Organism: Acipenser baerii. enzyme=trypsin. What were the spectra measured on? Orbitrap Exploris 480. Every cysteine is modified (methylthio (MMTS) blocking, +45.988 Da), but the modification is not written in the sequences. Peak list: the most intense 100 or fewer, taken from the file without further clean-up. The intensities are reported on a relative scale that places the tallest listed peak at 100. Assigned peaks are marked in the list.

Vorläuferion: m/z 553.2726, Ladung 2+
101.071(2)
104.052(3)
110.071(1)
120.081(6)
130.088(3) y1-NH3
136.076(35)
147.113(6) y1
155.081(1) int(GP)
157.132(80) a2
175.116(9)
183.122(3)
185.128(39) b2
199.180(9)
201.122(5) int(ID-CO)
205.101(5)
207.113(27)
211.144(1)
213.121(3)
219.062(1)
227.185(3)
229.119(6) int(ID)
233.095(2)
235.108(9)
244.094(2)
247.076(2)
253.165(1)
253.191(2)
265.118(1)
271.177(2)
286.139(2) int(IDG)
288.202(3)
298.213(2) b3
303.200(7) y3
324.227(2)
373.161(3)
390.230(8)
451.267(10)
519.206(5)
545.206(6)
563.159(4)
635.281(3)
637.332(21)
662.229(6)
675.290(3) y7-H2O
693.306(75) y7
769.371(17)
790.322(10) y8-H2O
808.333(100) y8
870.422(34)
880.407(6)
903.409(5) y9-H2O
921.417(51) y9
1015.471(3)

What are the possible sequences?
ALIDGPCSGVK [firm]

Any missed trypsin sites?
No missed cleavages.

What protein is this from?
Large ribosomal subunit protein eL14 (EOD39_7757, A0A444U5V2, Acipenser ruthenus), residues 525 to 535 (other genes whose proteins hold it: 2).